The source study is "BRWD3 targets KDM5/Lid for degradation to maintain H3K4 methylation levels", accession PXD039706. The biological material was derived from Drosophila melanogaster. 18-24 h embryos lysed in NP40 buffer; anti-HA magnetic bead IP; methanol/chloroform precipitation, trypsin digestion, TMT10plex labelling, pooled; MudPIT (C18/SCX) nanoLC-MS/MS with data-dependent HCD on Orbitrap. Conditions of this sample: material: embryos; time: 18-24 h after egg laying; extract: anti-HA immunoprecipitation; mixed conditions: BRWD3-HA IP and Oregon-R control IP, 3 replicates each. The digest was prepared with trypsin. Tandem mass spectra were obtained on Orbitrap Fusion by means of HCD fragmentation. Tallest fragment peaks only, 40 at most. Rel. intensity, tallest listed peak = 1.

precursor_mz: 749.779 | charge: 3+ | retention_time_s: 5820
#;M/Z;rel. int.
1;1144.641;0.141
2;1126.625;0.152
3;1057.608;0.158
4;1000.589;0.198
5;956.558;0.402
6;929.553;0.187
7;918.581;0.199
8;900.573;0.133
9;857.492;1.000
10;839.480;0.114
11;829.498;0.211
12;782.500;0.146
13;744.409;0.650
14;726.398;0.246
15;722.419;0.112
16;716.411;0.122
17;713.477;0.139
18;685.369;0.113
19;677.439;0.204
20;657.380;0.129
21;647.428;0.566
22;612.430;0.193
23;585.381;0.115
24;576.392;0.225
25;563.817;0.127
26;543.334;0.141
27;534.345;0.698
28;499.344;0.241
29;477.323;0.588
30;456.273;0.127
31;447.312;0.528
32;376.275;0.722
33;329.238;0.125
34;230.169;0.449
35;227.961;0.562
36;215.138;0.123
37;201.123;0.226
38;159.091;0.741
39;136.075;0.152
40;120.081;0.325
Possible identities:
- (+229.16)-VAVLTSEALSLEQTVTK(+229.16) 0.98
Chemical formula: C94[13C]8H177N21[15N]2O32
Theoretical neutral mass: 2246.3139 Da
Intensity explained: 29%
Bond coverage: 10 of 16
Organism: Drosophila melanogaster
Precursor neutral mass: 2246.315 Da
Order not shown by the fragments: A2-V3, S6-E7, L9-Q13
Fragment assignments:
230.169	intact tag
329.238	b1+
376.275	y1+
477.323	y2+
499.344	b3+
576.392	y3+
612.430	b4+
677.439	y4+
713.477	b5+
782.500	b6-H2O+
929.553	b7+
1000.589	b8+